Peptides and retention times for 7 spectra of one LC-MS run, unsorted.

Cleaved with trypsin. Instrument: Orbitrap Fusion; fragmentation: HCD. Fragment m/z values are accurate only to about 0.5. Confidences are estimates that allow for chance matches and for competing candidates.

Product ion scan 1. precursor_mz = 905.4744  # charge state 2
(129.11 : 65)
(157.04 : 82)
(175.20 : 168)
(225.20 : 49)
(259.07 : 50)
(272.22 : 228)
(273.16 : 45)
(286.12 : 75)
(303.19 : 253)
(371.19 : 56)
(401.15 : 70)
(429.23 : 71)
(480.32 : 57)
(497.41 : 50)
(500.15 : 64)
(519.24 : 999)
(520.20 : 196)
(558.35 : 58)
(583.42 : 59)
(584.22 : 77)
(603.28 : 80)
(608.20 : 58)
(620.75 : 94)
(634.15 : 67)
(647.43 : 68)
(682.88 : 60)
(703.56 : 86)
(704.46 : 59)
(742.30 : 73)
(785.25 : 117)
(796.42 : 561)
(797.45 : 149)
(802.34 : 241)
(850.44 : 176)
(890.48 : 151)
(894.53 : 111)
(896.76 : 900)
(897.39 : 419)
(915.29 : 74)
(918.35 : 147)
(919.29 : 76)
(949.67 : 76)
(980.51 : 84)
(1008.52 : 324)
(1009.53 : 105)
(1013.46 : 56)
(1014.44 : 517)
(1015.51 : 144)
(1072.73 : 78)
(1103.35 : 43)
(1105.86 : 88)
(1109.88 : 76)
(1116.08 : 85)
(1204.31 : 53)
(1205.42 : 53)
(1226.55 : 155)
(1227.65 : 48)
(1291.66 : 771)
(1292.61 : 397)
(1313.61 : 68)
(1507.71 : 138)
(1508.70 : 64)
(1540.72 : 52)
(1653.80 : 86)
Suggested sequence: RIVQSPDVIPADSEAGR - high
Ion assignments:
519.24	y5
896.76	parent-H2O(2+)
1291.66	b12
796.42	b7
1014.44	y10
1292.61	b12 iso1
1008.52	b9
303.19	y3
802.34	y8
520.20	y5 iso1
175.20	y1
1226.55	y12
797.45	b7 iso1
1015.51	y10 iso1
1507.71	b14
785.25	y8-NH3
1009.53	b9 iso1
1653.80	y16
980.51	a9
157.04	y1-H2O
584.22	b5
286.12	y3-NH3
915.29	y9
1313.61	y13
634.15	y6
129.11	a1
1508.70	b14 iso1
480.32	b4-NH3
1540.72	y15
497.41	b4
1227.65	y12 iso1
Elution time: 28.6 minutes

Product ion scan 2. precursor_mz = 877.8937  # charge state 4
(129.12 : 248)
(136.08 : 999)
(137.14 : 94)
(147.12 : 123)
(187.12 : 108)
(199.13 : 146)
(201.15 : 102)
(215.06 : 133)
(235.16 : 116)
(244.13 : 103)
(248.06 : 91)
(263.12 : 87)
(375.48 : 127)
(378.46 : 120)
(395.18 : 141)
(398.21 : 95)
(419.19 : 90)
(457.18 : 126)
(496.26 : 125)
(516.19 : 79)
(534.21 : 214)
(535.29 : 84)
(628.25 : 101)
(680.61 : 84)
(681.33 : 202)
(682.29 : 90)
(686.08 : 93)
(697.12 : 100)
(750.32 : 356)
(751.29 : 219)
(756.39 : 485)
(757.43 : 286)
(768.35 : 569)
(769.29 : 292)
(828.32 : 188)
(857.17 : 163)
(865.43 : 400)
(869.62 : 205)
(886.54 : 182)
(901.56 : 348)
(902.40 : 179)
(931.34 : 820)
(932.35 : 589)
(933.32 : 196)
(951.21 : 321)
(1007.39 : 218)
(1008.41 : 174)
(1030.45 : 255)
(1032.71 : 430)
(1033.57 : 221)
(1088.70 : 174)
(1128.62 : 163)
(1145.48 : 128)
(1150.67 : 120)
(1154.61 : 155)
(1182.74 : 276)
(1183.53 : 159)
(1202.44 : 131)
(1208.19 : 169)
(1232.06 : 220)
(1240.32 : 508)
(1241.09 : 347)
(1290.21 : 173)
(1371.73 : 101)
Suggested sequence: RYVDFSYVDGNEYVFM(+15.99)DKEDYTPYTFTK - high
Ion assignments:
136.08	imm Y
931.34	b7
932.35	b7 iso1
768.35	b6
1240.32	y20(2+)
756.39	y6
1032.71	y16(2+)
750.32	b6-H2O
901.56	y14(2+)
951.21	y15(2+)
769.29	b6 iso1
757.43	y6 iso1
1182.74	y19(2+)
1030.45	b8
129.12	a1 or y1-H2O
534.21	b4
681.33	b5
395.18	y3
1202.44	b10
1145.48	b9
496.26	y4
147.12	y1
248.06	y2
419.19	b3
682.29	b5 iso1
535.29	b4 iso1
516.19	b4-H2O
Elution time: 74.9 minutes

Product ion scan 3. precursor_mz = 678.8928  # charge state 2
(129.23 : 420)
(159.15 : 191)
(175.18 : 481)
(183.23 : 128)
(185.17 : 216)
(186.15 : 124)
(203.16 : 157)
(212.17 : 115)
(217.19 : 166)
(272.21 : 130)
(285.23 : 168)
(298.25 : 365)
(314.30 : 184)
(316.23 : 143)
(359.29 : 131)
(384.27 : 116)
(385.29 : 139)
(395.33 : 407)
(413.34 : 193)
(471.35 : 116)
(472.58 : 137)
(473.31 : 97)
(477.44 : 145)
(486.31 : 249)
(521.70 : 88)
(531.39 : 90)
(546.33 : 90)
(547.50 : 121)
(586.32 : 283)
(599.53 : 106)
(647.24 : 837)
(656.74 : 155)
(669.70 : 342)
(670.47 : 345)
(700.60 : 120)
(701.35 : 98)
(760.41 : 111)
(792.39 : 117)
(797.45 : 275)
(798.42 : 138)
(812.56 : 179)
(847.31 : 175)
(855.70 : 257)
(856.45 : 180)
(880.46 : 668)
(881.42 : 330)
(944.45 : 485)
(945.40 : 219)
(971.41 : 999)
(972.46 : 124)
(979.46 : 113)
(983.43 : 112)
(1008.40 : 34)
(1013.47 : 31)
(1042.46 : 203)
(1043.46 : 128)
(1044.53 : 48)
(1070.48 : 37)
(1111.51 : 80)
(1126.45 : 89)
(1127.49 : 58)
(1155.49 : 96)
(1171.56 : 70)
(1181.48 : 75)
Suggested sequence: KGKVPM(+15.99)NIVAQR - high
Ion assignments:
944.45	y8
175.18	y1
395.33	b4-H2O
669.70	parent-H2O(2+)
586.32	y5
945.40	y8 iso1
413.34	b4
314.30	b3
847.31	y7
285.23	y2-H2O
385.29	a4
700.60	y6
983.43	b9
473.31	y4
1171.56	y10
Elution time: 14.3 minutes

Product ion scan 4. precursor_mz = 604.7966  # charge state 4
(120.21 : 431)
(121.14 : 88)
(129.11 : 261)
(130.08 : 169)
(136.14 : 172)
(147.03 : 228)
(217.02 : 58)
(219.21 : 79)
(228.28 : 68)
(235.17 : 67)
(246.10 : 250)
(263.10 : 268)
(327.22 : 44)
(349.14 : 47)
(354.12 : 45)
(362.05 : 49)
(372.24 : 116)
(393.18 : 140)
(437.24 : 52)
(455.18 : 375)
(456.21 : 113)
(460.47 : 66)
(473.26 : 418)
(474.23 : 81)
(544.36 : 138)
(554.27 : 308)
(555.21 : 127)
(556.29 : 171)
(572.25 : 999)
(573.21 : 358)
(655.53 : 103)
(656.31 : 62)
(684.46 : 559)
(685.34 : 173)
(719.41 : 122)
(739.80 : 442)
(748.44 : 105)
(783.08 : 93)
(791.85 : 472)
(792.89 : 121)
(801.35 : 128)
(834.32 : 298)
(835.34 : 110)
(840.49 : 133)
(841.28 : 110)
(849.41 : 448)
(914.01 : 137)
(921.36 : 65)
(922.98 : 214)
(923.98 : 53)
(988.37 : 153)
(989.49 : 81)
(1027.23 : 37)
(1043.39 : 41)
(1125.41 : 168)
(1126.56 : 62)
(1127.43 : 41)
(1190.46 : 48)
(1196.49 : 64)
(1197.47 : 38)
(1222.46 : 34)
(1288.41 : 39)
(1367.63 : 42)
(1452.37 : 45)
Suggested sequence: KGSVTVFDSQGNAHDMSVYFVK - high
Ion assignments:
572.25	b6
684.46	y12(2+)
791.85	y14(2+)
849.41	y15(2+)
739.80	y13-H2O(2+) or y13-NH3(2+)
120.21	imm F
473.26	b5
455.18	b5-H2O
573.21	b6 iso1
554.27	b6-H2O or b11(2+)
834.32	b8
129.11	y1-H2O
246.10	y2
147.03	y1
922.98	y16(2+)
136.14	imm Y
556.29	y4
1125.41	y9
988.37	y8
393.18	y3
914.01	y16-H2O(2+)
840.49	y15-H2O(2+)
719.41	b7
372.24	b4
835.34	b8 iso1
748.44	y13(2+)
989.49	y8 iso1
474.23	b5 iso1
921.36	b9
1196.49	y10
437.24	y7(2+)
354.12	b4-H2O
1367.63	y12
1197.47	y10 iso1
Elution time: 49.1 minutes

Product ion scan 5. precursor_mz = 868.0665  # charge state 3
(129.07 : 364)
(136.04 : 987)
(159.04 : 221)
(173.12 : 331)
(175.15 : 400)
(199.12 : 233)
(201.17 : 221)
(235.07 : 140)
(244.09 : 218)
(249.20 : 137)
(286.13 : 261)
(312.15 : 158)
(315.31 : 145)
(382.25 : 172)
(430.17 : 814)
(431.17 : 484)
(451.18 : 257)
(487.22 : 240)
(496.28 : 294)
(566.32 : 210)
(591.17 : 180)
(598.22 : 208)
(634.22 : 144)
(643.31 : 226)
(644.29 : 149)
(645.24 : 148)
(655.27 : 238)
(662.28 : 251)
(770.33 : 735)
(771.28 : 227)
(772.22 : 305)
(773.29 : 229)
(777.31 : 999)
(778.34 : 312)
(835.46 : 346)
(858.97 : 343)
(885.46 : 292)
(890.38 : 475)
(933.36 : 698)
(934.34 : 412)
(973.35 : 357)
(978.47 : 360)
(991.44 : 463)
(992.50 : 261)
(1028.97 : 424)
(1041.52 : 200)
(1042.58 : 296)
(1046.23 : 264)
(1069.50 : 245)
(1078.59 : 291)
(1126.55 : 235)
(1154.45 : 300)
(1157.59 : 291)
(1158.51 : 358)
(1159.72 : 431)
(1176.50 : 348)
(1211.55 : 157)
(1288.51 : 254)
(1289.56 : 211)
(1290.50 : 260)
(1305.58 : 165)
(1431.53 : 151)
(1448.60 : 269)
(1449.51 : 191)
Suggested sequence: REAYAADITYGTNNEYGFDYLR - high
Ion assignments:
777.31	b7
136.04	imm Y
770.33	y6
933.36	y7
890.38	b8
991.44	b9
934.34	y7 iso1
175.15	y1
129.07	a1
1176.50	y9
835.46	b15(2+)
778.34	b7 iso1
1154.45	b10
496.28	b9(2+)
1448.60	y12
992.50	b9 iso1
286.13	b2
1290.50	y10
451.18	y3
662.28	b6
1126.55	a10
771.28	y6 iso1
566.32	y4
1449.51	y12 iso1
591.17	b5
1211.55	b11
1431.53	y12-NH3
Elution time: 64.7 minutes

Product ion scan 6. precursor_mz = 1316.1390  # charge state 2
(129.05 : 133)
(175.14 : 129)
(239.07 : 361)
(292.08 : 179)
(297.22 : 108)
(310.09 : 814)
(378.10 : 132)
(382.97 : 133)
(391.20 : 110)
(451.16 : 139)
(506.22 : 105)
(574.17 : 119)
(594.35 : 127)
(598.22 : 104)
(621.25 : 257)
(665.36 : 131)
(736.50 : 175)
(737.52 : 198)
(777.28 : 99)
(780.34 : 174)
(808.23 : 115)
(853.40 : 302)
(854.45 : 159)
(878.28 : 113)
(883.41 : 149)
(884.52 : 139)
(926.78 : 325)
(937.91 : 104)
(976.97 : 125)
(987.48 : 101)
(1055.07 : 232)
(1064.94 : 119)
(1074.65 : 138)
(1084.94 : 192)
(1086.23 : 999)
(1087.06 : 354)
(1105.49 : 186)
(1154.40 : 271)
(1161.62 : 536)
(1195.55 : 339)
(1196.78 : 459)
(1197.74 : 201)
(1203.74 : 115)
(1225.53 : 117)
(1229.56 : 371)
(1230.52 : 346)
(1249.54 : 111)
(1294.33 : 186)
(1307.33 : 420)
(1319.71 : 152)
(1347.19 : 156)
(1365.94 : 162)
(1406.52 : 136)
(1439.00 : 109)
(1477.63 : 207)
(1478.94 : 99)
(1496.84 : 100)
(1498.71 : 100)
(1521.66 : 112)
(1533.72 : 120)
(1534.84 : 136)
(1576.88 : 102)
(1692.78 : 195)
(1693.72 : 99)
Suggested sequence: THAPVDFDTAVASTITSHDAGYINK - high
Ion assignments:
310.09	b3
1161.62	y22(2+)
1307.33	parent-H2O(2+)
239.07	b2
926.78	b18(2+)
1154.40	b11
621.25	b6
1477.63	y14
1105.49	y10
292.08	b3-H2O
780.34	y7
1319.71	y12
883.41	b8
1406.52	y13
129.05	y1-H2O
665.36	y6
594.35	y5
1225.53	b12
506.22	b5
1576.88	y15
987.48	y9-NH3
1498.71	a15
Elution time: 57.1 minutes

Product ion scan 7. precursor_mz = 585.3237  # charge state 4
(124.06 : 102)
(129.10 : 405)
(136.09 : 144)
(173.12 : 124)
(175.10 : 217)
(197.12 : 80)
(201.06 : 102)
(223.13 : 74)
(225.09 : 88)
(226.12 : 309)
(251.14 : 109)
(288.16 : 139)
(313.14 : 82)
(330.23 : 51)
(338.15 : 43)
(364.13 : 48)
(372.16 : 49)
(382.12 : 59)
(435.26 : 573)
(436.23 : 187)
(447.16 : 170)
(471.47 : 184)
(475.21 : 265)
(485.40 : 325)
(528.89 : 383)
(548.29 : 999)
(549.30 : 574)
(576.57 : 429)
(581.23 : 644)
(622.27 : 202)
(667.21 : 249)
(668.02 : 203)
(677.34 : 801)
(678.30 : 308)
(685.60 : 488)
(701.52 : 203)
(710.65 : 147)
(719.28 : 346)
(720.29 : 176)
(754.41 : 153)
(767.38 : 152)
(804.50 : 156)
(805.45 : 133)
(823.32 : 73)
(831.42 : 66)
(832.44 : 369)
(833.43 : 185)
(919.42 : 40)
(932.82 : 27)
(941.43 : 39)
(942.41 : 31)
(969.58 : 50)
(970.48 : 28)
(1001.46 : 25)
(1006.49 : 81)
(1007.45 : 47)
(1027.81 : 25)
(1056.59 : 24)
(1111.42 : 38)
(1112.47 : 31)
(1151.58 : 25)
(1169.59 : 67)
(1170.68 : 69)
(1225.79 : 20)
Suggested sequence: (-17.03)-QLLHLMIHSLYSNKEIFLR - high
Ion assignments:
548.29	y4
677.34	y5
435.26	y3
685.60	y11(2+)
528.89	b9(2+)
832.44	b7
719.28	b6
485.40	b8(2+)
678.30	y5 iso1
475.21	b4
667.21	b11(2+)
175.10	y1
701.52	b12-H2O(2+)
622.27	y15(3+)
436.23	y3 iso1
833.43	b7 iso1
720.29	b6 iso1
447.16	a4
804.50	a7
754.41	y12(2+)
767.38	b13(2+)
710.65	b12(2+)
136.09	imm Y
288.16	y2
805.45	y6
225.09	b2
1006.49	y8
197.12	a2
831.42	b14(2+)
969.58	b8
1007.45	y8 iso1
338.15	b3
919.42	y7
970.48	b8 iso1
1001.46	y16(2+)
1056.59	b9
Elution time: 88.8 minutes